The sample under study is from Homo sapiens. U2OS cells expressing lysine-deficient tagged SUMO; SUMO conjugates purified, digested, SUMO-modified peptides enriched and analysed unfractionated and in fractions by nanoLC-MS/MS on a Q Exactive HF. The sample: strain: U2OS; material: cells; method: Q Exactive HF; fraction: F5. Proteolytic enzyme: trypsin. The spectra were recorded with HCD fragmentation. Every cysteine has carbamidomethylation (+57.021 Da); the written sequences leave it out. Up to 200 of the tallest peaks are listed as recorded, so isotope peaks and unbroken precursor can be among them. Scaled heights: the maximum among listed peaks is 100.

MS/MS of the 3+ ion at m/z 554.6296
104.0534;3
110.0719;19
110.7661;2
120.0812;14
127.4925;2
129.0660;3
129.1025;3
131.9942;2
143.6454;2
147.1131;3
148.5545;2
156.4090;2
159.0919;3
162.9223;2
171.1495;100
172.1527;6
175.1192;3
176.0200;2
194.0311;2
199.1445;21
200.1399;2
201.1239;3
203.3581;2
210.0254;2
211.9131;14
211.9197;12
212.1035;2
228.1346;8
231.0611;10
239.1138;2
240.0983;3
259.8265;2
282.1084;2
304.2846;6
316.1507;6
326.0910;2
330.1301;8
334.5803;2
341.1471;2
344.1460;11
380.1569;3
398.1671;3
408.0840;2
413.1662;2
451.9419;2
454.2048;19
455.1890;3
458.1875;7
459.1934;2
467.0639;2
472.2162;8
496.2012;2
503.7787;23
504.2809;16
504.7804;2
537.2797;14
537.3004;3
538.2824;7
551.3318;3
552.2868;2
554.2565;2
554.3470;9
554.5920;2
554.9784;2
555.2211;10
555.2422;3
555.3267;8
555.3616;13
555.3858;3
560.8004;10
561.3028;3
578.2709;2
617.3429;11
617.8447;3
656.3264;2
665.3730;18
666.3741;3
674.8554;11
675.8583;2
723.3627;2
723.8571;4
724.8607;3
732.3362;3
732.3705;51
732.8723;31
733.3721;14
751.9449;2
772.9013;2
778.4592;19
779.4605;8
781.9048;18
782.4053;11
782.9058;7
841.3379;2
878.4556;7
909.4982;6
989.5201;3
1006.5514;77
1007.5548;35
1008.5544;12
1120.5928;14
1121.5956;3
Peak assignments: 147.1131 (y1) | 551.3318 (y4) | 665.3730 (y5) | 778.4592 (y6) | 909.4982 (y7) | 1006.5514 (y8) | 503.7787 (y8²⁺) | 1120.5928 (y9) | 560.8004 (y9²⁺) | 617.3429 (y10²⁺) | 674.8554 (y11²⁺) | 732.3705 (y12²⁺) | 781.9048 (y13²⁺) | 199.1445 (b2) | 656.3264 (b6) | 129.1025 (y1-H2O) | 989.5201 (y8-NH3) | 552.2868 (y9-NH3²⁺) | 723.3627 (y12-H2O²⁺) | 723.8571 (y12-NH3²⁺) | 772.9013 (y13-H2O²⁺) | 171.1495 (a2) | 200.1399 (int. LN-CO) | 212.1035 (int. NP) | 228.1346 (int. LN) | 231.0611 (int. DD) | 330.1301 (int. VDD) | 344.1460 (int. DDL) | 458.1875 (int. DDLN) | 104.0534 (imm. M) | 120.0812 (imm. F) | 172.1527 (a2 isotope) | 459.1934 (int. DDLN isotope) | 504.2809 (y8²⁺ isotope) | 504.7804 (y8²⁺ 2nd isotope) | 561.3028 (y9²⁺ isotope) | 617.8447 (y10²⁺ isotope) | 666.3741 (y5 isotope) | 732.8723 (y12²⁺ isotope) | 733.3721 (y12²⁺ 2nd isotope) | 779.4605 (y6 isotope) | 782.4053 (y13²⁺ isotope) | 782.9058 (y13²⁺ 2nd isotope) | 1007.5548 (y8 isotope) | 1008.5544 (y8 2nd isotope) | 1121.5956 (y9 isotope)
Best candidate: VVDDLNPMLNFTRK (firm, 99%)
PTMs: none; Calculated monoisotopic mass: 1660.8607 Da; Mass error: +3.8 ppm; Matched intensity: 72%; Source protein: Helicase ARIP4 (RAD54L2, Q9Y4B4); Protein positions: 888-901; Organism: Homo sapiens; Neutral mass: 1660.867 Da; Order not shown by the fragments: F11-R13